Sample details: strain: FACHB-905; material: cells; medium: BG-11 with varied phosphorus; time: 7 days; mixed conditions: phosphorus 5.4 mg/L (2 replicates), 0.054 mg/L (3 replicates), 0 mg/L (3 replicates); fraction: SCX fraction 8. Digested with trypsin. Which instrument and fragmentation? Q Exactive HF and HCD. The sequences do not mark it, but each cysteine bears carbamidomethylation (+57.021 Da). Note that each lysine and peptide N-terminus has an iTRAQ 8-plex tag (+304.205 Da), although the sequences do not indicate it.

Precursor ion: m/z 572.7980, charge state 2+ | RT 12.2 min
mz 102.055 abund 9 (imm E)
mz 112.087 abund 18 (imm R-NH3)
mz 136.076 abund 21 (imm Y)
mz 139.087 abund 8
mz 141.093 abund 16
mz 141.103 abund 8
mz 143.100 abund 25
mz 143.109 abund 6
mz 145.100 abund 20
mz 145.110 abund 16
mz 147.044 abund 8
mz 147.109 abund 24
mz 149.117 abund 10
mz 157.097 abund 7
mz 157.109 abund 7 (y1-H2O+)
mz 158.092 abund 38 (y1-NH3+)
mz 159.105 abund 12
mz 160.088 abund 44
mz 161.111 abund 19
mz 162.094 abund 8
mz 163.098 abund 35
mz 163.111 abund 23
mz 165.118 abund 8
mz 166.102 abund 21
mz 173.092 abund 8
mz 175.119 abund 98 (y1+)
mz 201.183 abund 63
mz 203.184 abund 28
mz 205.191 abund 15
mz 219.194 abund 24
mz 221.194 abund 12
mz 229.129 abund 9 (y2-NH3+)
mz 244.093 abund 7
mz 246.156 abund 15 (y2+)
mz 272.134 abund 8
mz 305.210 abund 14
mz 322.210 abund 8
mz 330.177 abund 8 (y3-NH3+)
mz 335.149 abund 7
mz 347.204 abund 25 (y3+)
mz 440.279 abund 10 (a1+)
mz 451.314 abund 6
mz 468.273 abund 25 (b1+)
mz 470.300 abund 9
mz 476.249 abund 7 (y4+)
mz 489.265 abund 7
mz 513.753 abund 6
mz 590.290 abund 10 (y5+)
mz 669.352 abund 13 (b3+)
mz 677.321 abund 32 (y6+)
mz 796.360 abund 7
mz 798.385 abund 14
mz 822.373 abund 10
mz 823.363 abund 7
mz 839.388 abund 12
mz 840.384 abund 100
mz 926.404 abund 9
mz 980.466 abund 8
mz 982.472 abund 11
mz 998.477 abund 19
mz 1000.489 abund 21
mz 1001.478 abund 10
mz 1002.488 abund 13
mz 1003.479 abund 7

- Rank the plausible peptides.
  YSNETAR - 0.99

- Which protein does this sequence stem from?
  Extracellular solute-binding protein (MAE_25130, B0JHI3), residues 193 to 199.

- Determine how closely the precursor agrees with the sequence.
  Calculation gives m/z 572.7986, hence an error of -1.1 ppm.

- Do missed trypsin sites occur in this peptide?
  Missed sites: 0.